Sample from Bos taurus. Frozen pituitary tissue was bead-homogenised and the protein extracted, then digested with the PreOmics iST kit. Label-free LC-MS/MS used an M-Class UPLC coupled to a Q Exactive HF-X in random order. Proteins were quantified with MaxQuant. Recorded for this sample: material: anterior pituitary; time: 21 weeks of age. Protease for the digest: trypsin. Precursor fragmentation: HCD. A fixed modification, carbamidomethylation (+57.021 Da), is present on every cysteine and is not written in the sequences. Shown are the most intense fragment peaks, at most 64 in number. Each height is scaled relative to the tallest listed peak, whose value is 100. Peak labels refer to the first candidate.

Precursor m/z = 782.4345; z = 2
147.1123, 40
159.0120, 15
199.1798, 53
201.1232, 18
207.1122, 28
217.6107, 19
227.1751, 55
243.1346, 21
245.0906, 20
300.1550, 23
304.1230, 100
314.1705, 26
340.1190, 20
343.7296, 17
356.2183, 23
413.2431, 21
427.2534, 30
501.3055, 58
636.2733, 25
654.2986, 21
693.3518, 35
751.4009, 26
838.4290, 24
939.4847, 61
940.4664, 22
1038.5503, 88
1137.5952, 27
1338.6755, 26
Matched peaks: 147.11 -> y1 | 501.31 -> y5 | 751.40 -> y7 | 838.43 -> y8 | 939.48 -> y9 | 1038.55 -> y10 | 1137.60 -> y11 | 227.18 -> b2 | 356.22 -> b3 | 427.25 -> b4 | 199.18 -> a2 | 201.12 -> VT internal | 243.13 -> LE internal | 300.16 -> EAV internal | 314.17 -> LEA internal
Proposed sequence: ILEAVVTSSYPASVK (confidence 99%)
Modifications: none
Elemental formula: C71H118N16O23
Error: -0.7 ppm
Intensity explained: 61%
Bond coverage: 9 of 14
Source protein: Ubiquitin specific peptidase 35 (USP35, A0AAA9SJC0)
Residues whose order the peaks leave open: S9-Y10, P11-V14